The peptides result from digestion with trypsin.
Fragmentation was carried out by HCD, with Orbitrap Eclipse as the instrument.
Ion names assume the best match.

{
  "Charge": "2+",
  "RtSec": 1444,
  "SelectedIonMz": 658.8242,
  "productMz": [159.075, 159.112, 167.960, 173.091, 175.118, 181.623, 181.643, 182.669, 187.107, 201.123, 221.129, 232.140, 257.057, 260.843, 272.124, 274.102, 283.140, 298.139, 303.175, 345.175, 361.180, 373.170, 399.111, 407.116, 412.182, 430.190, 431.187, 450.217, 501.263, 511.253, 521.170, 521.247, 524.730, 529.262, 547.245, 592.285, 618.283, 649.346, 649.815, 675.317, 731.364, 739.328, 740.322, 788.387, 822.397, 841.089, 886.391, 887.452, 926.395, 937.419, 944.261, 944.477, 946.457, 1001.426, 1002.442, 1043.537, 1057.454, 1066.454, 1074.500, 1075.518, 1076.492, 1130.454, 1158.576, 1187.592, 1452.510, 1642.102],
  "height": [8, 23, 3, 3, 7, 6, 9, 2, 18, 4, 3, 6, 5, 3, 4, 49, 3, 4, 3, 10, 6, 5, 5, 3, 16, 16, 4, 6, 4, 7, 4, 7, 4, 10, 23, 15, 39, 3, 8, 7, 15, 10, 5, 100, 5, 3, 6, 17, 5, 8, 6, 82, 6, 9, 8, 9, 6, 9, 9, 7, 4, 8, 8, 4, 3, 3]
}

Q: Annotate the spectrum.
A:
| m/z | ion |
|---|---|
| 175.12 | y1 |
| 232.14 | y2 |
| 361.18 | y3 |
| 547.25 | y5 |
| 618.28 | y6 |
| 731.36 | y7 |
| 788.39 | y8 |
| 887.45 | y9 |
| 944.48 | y10 |
| 1043.54 | y11 |
| 1158.58 | y12 |
| 159.08 | b2 |
| 274.10 | b3 |
| 373.17 | b4 |
| 430.19 | b5 |
| 529.26 | b6 |
| 412.18 | b5-H2O |
| 511.25 | b6-H2O |
| 345.18 | a4 |
| 501.26 | a6 |
| 649.82 | parent-H2O++ |
| 272.12 | DVG internal |

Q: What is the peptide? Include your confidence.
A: {"SADVGVGIAGEEGR": 0.99}